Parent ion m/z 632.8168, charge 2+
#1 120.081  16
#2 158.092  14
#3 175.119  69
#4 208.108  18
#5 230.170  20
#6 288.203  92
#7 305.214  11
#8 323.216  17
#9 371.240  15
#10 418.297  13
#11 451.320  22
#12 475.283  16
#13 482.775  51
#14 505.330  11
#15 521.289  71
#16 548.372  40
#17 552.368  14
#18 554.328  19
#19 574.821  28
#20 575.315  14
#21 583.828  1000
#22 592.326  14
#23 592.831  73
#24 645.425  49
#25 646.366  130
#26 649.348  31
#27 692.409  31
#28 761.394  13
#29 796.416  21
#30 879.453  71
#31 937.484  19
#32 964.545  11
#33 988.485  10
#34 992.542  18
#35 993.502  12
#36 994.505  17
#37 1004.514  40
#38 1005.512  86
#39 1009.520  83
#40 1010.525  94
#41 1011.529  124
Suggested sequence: (+304.21)-TDAGFT(+79.97)LR [0.99]
Modified residues: a TMTpro tag on the N-terminus and phosphorylation on T6
Chemical formula: C46[13C]7H87N12[15N]2O19P
Monoisotopic mass: 1263.6185 Da
Share of listed intensity explained: 63%
Bond coverage: 6 of 7
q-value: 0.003
Source protein: Vinculin (VCL, P18206)
Location: 1118-1125
Organism: Homo sapiens
Precursor neutral mass: 1263.619 Da
Peak assignments: 120.081 [immonium F]; 158.092 [y_1-NH3]; 175.119 [y_1]; 288.203 [y_2]; 305.214 [tag ion]; 371.240 [y_3-H3PO4]; 521.289 [b_2]; 583.828 [p-H3PO4 2+]; 592.326 [b_3]; 646.366 [y_6-H3PO4]; 649.348 [b_4]; 761.394 [y_7-H3PO4]; 796.416 [b_5]; 879.453 [b_6-H3PO4]; 992.542 [b_7-H3PO4]

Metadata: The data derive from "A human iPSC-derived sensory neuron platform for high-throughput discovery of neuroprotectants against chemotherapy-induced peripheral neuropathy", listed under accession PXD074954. organism=Homo sapiens. Conditions of this sample: run type: fraction series; extract: Fe-NTA phosphopeptide enrichment; fraction: 11. Proteolysis was carried out with trypsin. The spectra come from Orbitrap Ascend, and fragmentation was by HCD.